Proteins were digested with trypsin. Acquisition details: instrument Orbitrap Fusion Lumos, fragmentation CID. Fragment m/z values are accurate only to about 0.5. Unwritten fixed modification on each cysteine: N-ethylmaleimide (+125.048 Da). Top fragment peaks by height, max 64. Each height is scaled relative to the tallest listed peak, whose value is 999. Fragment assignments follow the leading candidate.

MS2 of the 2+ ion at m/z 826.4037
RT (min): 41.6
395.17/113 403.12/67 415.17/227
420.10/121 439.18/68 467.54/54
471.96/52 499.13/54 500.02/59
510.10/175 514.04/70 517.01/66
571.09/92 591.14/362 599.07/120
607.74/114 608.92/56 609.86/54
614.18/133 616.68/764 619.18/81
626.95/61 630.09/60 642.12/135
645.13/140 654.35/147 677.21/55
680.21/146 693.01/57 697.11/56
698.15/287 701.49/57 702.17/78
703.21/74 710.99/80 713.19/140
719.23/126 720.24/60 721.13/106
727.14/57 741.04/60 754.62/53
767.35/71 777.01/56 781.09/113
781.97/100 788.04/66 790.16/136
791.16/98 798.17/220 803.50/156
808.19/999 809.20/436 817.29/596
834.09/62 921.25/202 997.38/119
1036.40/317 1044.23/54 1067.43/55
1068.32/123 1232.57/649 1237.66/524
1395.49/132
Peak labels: 395.17 is y3; 403.12 is b3-NH3; 420.10 is b3; 499.13 is b4-H2O; 500.02 is b4-NH3; 517.01 is b4; 591.14 is y5; 599.07 is b5-NH3; 607.74 is y11-H2O++; 616.68 is y11++; 698.15 is y12++; 702.17 is y6-NH3; 713.19 is b6-H2O; 719.23 is y6; 720.24 is y6 iso1; 817.29 is precursor-H2O++; 921.25 is y8; 1036.40 is y9; 1044.23 is b9-NH3; 1232.57 is y11; 1395.49 is y12
Interpretation: QQYPVDSDQPVFTK (99%)
Mods: none | Precursor mass error: +2.4 ppm | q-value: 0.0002 | Residues whose order the peaks leave open: S7-D8, P10-V11, F12-K14